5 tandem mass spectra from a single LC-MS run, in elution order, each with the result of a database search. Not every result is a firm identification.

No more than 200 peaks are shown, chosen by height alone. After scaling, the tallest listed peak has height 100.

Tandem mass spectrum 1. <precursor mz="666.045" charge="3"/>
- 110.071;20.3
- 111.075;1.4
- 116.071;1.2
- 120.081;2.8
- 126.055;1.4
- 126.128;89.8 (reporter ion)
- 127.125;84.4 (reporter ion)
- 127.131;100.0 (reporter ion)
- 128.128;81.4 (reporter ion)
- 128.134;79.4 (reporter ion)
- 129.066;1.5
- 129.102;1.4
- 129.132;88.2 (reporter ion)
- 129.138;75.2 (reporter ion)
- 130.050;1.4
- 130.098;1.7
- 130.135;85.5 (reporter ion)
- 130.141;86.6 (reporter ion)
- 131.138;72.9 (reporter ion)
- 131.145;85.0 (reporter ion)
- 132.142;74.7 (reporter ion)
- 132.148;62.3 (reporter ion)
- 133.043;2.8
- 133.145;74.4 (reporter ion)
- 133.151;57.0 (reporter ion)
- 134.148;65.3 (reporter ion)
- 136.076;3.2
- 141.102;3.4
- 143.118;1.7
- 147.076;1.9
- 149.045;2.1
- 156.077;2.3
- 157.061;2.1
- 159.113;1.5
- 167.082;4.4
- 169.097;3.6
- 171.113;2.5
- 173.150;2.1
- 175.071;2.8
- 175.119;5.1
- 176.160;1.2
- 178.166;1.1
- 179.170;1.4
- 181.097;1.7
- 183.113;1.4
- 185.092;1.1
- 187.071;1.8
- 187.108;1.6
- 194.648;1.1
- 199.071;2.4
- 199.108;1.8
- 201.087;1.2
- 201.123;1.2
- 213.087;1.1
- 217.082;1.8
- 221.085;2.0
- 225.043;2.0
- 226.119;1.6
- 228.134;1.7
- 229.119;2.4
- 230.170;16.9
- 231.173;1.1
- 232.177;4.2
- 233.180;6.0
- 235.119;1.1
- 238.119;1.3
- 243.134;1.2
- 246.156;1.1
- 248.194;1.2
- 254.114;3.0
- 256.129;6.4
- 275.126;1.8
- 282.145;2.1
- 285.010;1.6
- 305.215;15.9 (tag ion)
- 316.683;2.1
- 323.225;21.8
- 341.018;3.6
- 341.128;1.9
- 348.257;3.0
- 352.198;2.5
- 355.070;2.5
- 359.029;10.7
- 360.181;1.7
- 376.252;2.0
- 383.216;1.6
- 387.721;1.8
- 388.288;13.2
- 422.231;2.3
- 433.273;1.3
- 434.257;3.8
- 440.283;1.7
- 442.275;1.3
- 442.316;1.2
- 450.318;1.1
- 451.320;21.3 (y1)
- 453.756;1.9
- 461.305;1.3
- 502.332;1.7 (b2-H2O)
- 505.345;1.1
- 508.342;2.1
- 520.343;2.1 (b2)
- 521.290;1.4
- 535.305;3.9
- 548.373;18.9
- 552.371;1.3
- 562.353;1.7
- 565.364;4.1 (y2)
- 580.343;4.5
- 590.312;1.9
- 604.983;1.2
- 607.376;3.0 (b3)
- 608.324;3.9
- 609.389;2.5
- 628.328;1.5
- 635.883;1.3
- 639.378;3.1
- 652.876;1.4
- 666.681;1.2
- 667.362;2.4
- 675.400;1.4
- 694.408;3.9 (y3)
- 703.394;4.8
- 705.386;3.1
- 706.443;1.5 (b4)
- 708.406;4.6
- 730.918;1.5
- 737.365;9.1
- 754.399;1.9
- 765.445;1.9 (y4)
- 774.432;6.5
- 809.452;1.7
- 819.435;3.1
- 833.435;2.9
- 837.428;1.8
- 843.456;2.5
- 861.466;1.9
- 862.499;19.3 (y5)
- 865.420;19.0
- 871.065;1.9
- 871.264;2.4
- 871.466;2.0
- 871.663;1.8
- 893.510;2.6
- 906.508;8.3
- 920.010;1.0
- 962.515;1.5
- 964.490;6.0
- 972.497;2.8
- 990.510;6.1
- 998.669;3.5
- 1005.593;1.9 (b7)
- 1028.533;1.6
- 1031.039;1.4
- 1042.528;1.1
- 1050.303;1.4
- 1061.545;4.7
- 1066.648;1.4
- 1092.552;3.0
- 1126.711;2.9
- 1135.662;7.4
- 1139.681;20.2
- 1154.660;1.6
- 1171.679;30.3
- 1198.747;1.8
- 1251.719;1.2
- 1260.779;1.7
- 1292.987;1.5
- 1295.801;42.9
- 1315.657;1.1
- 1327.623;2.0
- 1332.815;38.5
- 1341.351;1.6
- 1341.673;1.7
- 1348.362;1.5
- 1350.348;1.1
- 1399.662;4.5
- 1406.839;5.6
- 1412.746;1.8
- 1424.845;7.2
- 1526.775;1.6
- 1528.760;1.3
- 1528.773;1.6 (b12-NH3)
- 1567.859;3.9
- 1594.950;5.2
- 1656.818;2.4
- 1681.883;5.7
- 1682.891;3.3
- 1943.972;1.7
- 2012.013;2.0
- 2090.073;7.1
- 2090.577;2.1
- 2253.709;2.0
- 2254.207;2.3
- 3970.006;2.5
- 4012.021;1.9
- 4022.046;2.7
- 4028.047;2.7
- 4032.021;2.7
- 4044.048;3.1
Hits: {"K(+304.21)SSVEGLEPAENK(+304.21)": "90%"}

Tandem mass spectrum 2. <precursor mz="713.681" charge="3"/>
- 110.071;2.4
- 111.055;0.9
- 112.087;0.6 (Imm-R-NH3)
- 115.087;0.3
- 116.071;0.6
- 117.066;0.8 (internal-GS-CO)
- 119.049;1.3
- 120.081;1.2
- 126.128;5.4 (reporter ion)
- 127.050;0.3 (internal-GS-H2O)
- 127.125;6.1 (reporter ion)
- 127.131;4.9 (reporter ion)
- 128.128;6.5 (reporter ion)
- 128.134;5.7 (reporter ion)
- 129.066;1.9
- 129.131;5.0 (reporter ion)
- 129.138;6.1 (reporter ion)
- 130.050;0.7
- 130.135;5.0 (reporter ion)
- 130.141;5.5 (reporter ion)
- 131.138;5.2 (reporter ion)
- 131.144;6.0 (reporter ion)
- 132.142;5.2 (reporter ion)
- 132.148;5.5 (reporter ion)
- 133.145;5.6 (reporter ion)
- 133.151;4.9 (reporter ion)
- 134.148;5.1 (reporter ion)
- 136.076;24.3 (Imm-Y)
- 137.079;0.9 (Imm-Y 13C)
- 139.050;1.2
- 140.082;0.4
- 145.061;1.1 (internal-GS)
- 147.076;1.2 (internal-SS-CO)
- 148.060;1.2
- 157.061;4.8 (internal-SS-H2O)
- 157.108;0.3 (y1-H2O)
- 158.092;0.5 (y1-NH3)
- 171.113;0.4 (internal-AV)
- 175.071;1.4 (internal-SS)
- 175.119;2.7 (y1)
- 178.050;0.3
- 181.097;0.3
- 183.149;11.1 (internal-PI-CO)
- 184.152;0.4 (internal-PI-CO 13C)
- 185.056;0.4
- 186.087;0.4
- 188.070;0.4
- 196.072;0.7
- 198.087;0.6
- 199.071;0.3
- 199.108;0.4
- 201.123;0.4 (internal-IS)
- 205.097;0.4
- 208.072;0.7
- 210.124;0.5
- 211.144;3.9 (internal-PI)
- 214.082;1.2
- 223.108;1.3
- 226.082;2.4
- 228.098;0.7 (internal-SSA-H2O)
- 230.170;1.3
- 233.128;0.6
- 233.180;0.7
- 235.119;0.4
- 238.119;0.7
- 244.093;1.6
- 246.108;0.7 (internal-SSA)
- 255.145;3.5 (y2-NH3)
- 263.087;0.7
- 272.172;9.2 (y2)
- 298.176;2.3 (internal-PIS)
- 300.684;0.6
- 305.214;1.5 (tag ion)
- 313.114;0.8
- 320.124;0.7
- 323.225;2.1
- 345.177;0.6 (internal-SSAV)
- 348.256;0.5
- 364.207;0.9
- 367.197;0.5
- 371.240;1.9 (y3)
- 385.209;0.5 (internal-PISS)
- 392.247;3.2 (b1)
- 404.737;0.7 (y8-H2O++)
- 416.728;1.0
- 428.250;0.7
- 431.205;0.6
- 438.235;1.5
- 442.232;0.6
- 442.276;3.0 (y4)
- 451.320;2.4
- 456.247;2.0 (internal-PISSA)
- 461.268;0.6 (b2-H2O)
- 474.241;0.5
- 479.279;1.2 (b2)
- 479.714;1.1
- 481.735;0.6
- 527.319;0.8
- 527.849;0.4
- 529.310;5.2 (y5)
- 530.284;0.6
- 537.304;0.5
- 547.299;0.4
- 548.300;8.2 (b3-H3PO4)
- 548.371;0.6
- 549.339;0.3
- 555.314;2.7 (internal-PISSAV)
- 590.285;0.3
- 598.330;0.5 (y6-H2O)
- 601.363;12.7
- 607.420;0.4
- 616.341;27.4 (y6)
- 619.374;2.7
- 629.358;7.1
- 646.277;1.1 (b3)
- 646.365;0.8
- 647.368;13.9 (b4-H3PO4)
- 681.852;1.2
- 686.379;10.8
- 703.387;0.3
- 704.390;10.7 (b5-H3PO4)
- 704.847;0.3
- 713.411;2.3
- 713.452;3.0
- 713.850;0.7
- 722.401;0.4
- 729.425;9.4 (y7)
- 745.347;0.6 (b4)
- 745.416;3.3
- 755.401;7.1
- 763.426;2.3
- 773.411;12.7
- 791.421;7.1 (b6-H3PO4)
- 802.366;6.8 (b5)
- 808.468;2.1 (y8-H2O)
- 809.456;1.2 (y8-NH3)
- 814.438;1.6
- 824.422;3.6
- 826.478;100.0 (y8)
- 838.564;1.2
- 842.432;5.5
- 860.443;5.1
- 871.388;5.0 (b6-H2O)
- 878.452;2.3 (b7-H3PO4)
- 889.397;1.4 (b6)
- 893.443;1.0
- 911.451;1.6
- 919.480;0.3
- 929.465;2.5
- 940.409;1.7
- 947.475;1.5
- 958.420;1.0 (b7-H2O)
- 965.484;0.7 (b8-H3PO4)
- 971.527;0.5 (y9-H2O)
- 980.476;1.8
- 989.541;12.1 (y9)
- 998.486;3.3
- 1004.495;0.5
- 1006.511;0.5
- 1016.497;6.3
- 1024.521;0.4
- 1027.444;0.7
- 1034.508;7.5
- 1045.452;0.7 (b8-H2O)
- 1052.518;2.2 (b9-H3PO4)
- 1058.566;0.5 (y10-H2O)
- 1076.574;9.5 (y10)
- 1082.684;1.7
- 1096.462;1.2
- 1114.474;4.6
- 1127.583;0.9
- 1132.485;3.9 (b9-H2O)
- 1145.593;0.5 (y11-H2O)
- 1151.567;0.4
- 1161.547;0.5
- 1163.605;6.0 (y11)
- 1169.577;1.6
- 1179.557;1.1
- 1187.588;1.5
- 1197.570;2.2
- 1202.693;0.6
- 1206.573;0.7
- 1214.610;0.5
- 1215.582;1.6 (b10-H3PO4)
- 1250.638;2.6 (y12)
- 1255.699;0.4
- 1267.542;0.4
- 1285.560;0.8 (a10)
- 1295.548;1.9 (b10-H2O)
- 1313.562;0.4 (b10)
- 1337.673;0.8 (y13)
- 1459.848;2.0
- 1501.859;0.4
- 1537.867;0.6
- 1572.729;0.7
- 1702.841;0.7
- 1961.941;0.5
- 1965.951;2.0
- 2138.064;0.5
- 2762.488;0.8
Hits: {"(+304.21)-SSS(+79.97)VGSSSSYPISSAVPR": "95%"}

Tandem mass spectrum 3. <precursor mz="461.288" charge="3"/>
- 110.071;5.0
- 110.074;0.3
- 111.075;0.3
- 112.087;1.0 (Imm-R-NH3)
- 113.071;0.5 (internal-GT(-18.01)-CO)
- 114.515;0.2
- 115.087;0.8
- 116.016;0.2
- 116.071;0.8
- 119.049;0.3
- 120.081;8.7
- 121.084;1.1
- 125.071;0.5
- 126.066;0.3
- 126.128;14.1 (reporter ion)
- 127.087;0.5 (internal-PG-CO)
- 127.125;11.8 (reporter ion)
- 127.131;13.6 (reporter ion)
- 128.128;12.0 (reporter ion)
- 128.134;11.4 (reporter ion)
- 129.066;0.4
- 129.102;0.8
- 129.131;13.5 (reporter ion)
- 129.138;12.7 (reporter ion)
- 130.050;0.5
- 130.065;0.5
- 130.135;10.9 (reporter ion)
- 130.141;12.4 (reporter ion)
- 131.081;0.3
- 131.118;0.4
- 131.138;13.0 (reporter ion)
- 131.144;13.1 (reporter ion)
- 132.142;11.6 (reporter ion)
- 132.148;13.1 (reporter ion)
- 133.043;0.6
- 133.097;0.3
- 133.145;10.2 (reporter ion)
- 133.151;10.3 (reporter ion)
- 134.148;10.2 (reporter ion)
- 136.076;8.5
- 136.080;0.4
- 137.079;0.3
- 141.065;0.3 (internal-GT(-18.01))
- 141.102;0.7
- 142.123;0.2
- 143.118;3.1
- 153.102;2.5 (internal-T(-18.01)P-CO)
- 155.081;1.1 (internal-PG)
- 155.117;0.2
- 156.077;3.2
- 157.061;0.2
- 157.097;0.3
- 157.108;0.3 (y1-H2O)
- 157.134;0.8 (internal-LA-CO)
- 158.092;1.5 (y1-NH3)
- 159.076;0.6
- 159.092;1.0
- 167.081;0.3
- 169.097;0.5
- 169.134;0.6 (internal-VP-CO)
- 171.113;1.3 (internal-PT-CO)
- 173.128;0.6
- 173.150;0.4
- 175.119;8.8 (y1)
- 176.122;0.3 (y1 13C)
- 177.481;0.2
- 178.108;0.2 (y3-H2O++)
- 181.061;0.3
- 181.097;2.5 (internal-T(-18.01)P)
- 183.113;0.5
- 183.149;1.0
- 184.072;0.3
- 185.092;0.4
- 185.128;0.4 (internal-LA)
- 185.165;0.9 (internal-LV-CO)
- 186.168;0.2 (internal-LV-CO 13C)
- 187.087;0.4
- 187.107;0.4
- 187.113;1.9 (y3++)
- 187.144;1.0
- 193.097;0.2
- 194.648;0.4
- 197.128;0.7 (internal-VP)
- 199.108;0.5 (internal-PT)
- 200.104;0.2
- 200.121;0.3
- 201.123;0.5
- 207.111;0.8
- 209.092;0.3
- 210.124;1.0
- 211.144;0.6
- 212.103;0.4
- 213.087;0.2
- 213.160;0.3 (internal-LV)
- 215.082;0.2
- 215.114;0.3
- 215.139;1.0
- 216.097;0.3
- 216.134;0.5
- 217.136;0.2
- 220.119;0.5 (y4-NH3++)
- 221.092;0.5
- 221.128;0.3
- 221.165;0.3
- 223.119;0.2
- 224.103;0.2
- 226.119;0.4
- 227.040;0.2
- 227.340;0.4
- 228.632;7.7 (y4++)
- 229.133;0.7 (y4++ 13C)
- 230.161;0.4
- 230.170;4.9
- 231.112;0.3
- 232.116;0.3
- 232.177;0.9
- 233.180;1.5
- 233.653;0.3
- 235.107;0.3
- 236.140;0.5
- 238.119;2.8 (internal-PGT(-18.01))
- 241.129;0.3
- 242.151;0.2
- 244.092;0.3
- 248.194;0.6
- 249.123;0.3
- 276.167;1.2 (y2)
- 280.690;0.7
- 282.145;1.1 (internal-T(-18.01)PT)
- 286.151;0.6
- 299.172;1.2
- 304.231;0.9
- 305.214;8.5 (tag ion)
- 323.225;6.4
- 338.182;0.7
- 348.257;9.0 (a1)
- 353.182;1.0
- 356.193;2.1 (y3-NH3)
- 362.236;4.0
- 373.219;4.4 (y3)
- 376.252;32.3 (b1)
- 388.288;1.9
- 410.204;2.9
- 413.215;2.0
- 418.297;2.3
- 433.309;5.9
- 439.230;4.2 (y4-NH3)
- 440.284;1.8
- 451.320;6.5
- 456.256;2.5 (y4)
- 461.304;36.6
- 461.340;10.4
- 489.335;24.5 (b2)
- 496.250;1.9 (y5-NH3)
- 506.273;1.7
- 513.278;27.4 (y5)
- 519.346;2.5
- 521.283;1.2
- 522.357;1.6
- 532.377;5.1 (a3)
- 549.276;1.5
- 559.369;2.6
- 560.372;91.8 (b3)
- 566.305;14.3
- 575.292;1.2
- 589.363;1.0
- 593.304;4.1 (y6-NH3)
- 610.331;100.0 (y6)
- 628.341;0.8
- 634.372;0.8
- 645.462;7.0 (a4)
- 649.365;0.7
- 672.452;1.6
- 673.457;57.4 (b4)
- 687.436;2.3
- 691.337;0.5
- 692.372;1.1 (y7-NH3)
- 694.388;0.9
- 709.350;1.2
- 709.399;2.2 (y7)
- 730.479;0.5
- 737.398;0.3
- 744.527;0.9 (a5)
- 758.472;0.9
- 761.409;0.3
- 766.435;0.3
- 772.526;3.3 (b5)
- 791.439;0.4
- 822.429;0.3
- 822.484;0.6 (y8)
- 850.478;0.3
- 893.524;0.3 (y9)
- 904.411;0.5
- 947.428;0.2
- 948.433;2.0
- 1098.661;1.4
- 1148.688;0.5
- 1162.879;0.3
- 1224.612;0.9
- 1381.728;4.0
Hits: {"(+304.21)-ALALVPGT(-18.01)PTR": "90%"}

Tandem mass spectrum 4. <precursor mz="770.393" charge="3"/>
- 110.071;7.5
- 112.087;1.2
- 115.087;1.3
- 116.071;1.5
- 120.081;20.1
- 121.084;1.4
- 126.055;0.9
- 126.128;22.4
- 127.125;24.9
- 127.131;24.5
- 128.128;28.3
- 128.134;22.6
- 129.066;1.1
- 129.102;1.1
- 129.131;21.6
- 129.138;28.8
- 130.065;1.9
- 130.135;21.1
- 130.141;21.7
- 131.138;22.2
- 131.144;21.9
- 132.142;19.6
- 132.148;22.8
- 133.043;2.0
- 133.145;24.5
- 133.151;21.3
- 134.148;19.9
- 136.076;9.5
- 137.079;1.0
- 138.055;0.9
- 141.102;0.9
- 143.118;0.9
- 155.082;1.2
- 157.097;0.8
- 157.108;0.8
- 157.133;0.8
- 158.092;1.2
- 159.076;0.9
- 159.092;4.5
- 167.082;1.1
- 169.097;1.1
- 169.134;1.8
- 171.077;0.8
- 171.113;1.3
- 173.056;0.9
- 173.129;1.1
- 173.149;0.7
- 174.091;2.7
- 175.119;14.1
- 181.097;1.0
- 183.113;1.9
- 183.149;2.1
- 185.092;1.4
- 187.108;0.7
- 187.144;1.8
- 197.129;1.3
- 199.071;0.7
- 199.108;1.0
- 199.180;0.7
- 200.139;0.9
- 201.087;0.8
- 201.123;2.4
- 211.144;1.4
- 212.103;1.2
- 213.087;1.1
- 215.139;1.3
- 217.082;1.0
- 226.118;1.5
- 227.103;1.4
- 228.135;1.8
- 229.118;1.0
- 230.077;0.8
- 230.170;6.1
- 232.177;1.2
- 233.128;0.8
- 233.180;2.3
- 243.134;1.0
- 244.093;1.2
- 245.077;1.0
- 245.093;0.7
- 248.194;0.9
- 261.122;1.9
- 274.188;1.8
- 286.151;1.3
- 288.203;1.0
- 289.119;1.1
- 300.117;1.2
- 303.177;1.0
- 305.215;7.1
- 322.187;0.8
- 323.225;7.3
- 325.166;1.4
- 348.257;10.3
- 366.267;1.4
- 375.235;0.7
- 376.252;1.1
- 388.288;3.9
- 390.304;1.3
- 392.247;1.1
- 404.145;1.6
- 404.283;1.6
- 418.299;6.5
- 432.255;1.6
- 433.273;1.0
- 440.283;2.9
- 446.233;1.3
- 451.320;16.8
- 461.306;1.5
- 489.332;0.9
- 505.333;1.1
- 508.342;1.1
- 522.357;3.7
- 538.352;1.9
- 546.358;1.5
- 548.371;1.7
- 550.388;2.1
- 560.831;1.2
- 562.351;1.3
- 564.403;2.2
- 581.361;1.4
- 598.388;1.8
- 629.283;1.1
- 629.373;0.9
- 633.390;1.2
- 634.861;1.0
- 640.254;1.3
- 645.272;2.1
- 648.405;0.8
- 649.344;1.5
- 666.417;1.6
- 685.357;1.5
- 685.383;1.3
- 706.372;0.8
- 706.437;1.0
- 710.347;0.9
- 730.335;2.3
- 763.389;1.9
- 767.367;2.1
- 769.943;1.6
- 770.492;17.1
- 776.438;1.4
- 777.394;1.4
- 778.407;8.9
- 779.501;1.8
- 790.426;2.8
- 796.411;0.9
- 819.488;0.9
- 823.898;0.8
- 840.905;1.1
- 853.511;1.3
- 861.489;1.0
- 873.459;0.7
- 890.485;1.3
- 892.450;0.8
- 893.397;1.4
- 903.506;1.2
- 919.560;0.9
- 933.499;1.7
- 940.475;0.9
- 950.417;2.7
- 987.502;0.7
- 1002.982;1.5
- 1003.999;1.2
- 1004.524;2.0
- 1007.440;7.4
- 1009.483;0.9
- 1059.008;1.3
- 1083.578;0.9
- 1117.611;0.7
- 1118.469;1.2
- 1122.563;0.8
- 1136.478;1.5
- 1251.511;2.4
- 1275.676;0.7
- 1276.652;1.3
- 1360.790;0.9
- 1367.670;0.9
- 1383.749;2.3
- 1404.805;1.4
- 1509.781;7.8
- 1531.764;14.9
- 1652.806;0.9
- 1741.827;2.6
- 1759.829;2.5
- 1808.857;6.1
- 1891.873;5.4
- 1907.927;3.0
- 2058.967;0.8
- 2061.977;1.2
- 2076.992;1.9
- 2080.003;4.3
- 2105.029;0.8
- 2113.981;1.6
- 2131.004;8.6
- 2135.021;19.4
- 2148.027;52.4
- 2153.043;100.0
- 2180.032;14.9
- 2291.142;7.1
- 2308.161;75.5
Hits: no peptide assigned

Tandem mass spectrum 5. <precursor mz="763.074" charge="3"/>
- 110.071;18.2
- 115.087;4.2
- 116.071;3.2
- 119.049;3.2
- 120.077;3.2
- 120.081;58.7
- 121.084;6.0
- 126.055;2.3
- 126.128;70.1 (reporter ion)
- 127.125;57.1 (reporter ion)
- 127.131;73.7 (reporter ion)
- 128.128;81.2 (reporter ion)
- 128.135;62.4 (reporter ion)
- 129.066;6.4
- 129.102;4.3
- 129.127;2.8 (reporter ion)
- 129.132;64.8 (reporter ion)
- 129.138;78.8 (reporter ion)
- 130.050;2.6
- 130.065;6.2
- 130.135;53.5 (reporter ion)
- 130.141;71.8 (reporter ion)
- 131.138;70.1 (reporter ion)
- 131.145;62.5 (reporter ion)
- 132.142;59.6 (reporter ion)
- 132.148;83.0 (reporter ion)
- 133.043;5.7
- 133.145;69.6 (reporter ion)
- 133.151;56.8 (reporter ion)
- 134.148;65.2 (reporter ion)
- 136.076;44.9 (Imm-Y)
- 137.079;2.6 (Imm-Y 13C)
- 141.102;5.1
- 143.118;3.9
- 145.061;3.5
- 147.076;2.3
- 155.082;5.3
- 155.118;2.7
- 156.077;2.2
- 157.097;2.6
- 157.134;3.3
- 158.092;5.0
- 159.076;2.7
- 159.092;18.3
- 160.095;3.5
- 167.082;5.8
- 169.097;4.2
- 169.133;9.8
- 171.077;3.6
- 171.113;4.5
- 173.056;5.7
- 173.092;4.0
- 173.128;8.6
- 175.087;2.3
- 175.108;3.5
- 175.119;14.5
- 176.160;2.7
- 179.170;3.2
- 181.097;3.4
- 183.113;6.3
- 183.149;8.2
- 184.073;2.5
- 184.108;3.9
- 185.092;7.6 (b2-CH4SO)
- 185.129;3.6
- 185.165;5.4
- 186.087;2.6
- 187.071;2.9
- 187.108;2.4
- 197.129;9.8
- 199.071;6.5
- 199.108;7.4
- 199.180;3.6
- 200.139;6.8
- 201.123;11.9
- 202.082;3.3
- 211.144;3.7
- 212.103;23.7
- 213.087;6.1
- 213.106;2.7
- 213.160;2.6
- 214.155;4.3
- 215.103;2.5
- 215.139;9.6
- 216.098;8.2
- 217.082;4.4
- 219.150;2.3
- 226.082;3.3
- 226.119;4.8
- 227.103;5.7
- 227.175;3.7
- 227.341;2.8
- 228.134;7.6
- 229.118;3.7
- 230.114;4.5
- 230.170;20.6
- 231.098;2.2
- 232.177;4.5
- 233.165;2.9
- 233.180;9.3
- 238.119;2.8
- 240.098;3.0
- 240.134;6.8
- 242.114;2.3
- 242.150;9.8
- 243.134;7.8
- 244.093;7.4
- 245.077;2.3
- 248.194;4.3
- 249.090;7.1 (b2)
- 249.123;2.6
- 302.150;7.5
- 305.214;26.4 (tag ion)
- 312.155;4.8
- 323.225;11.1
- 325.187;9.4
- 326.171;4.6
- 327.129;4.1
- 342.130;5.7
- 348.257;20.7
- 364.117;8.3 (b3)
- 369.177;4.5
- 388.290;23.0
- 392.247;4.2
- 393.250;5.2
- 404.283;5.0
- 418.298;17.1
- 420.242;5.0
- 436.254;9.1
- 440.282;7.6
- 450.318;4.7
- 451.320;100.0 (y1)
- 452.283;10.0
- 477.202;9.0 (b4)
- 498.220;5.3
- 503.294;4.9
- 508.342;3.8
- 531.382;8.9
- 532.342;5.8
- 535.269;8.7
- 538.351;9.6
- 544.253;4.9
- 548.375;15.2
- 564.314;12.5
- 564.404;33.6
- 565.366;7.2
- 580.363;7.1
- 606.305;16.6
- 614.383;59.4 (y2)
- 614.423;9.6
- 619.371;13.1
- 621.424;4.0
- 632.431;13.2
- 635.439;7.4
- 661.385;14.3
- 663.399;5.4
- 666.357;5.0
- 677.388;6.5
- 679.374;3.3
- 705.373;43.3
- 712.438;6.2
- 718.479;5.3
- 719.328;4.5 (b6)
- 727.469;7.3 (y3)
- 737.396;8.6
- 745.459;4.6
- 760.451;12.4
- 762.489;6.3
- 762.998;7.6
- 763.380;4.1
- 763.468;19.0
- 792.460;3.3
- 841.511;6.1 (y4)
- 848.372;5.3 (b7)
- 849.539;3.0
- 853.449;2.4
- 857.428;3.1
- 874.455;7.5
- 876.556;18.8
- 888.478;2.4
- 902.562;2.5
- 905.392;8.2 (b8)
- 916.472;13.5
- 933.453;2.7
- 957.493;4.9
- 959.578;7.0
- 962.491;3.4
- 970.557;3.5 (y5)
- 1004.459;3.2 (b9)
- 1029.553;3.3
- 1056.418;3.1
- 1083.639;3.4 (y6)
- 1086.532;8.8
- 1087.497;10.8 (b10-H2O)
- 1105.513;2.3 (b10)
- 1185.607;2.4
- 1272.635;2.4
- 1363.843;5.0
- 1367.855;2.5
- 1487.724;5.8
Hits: {"M(+15.99)TDLLEEGVTVIENIYK(+304.21)": "99%"}

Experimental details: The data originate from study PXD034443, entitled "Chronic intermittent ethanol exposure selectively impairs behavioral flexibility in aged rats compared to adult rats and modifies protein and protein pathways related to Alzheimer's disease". Source organism: Rattus norvegicus. Experimental condition: material: hippocampus; time: young adult (8 weeks old at start); tmt mix: ethanol gavage and water gavage rats; fraction: 16. Protein cleavage by trypsin. The mass spectrometer was Q Exactive HF.